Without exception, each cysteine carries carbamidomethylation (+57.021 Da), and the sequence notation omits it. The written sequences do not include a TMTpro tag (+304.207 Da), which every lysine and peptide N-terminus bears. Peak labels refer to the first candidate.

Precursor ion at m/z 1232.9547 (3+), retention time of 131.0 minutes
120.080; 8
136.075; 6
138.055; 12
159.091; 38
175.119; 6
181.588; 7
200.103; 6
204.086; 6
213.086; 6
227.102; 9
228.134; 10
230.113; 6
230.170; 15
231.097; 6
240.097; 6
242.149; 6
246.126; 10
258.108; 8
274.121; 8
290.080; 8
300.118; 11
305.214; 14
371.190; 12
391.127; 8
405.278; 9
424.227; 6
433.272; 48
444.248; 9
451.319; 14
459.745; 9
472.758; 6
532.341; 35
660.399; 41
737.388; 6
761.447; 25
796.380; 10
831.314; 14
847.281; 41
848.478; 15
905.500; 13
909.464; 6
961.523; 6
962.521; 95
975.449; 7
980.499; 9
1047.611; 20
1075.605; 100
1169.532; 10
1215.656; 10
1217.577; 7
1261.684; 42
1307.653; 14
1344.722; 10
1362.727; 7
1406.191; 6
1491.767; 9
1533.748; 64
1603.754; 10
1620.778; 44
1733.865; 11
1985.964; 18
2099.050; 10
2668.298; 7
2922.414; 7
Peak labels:
159.091,Imm-W
200.103,AQ internal
213.086,TE-H2O internal
227.102,PE internal
228.134,VQ internal
230.113,QT internal
231.097,TE internal
240.097,EQ-H2O internal
242.149,QL internal
246.126,CI-CO internal
258.108,EQ internal
274.121,CI internal
290.080,EC internal
305.214,cleaved tag
391.127,TEC internal
405.278,a(1)+
433.272,b(1)+
532.341,b(2)+
660.399,b(3)+
761.447,b(4)+
796.380,y(7)+
848.478,b(5)+
905.500,b(6)+
909.464,y(8)+
962.521,b(7)+
980.499,y(9)+
1047.611,a(8)+
1075.605,b(8)+
1261.684,b(9)+
1307.653,y(12)+
1344.722,b(10)-H2O+
1362.727,b(10)+
1491.767,b(11)+
1533.748,y(14)+
1603.754,y(15)-NH3+
1620.778,y(15)+
1733.865,y(16)+
Top candidate: QVQTSGGLWTECIAQLSPEQQAAIQELLNSA plus a sodium ion in place of a proton (+21.982 Da), site not determined
Match probability: 90%
Lower-ranked matches: none close
Source protein: Importin-5 (Ipo5, Q8BKC5) | Location: 1067-1097 | Species: Mus musculus | Neutral mass: 3695.842 Da

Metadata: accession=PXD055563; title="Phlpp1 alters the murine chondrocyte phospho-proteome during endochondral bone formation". The sample is from Mus musculus. The sample: material: chondrocytes; extract: total protein (unenriched); fraction: 03. The enzyme used for digestion was trypsin. Instrument of acquisition: Orbitrap Fusion Lumos.